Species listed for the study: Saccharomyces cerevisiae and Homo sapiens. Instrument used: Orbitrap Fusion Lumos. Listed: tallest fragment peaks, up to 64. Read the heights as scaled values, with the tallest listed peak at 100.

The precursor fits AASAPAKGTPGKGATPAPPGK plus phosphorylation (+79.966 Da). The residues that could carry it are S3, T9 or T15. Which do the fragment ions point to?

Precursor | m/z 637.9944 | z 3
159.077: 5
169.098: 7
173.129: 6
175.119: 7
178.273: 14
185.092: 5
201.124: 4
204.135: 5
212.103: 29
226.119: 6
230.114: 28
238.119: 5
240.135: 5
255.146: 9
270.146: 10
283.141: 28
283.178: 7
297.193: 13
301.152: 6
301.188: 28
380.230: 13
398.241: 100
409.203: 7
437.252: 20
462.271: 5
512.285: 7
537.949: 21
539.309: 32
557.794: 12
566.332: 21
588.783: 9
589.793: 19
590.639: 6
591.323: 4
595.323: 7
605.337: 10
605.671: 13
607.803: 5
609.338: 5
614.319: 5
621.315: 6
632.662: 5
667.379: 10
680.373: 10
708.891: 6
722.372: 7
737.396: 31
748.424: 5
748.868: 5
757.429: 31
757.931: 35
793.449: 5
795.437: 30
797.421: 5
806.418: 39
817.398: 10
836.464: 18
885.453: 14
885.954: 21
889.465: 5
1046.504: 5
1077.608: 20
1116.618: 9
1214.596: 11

The signal assigned to b3 at 230.114 and b4 at 301.152 is compatible with T9 and not with S3. The evidence from y10^2+ at 462.271, y7 at 667.379 and y9 at 795.437 fits T9 and not T15. Site assignment: T9 (AASAPAKGT(+79.97)PGKGATPAPPGK).

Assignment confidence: 0.99
Ions assigned: 398.24 [y4], 539.31 [y12^2+], 737.40 [b9-H3PO4], 795.44 [y9], 212.10 [b3-H2O], 230.11 [b3], 301.19 [y3], 283.14 [b4-H2O], 566.33 [y6], 885.95 [y19^2+ 13C], 1077.61 [y12], 836.46 [y19-H3PO4^2+], 885.45 [y19^2+], 380.23 [y4-H2O], 297.19 [int(PAK)], 605.67 [prec-H3PO4^3+ 13C], 667.38 [y7], 605.34 [prec-H3PO4^3+], 270.15 [int(ATP)], 169.10 [int(AP)], 283.18 [y3-H2O], 512.29 [int(PGKGAT)], 301.15 [b4], 590.64 [y19^3+], 708.89 [b17-H3PO4^2+], 240.14 [int(APA)], 614.32 [y20^3+], 609.34 [y14-H3PO4^2+], 462.27 [y10^2+], 159.08 [int(AS)], 204.14 [y2], 748.87 [b17-H2O^2+]